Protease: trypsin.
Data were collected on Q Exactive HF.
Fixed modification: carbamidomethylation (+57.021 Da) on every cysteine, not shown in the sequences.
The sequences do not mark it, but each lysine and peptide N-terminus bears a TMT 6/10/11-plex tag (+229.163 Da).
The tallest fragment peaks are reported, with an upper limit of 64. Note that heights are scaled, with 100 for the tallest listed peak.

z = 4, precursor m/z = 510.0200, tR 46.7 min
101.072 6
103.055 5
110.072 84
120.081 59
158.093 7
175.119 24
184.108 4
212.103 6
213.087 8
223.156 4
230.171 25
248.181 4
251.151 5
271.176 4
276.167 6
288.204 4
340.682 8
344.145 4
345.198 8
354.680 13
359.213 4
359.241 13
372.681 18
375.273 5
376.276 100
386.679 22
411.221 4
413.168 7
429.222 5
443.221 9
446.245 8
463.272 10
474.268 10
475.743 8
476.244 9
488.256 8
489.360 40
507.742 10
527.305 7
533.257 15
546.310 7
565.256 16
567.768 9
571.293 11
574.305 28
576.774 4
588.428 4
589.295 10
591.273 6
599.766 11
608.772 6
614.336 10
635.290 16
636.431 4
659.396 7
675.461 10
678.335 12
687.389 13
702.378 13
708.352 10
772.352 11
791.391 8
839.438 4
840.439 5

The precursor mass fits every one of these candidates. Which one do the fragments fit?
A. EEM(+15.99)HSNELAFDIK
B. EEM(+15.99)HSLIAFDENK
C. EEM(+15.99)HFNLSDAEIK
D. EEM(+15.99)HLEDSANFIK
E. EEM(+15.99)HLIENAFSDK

Best fit: D
Count of matched b and y ions: 7 for A, 6 for B, 8 for C, 12 for D and 7 for E.

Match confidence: 90%
Peak identities:
| m/z | ion |
|---|---|
| 110.072 | imm H |
| 120.081 | imm F |
| 223.156 | internal HL-CO |
| 230.171 | intact tag |
| 251.151 | internal HL |
| 359.213 | b1 |
| 376.276 | y1 |
| 386.679 | b4++ |
| 443.221 | b5++ |
| 488.256 | b2 |
| 489.360 | y2 |
| 507.742 | b6++ |
| 565.256 | b7++ |
| 571.293 | b3-CH4SO |
| 599.766 | b8-H2O++ |
| 608.772 | b8++ |
| 635.290 | b3 |
| 636.431 | y3 |
| 708.352 | b4-CH4SO |
| 772.352 | b4 |
Another precursor seems to contribute: DTQLHLDDALR, 3+, precursor 509.28. Ions: y1 175.119, y2 288.204, y3 359.241, b2 446.245, y4 474.268, b3 574.305, y5 589.295, b4 687.389, y6 702.378, y7 839.438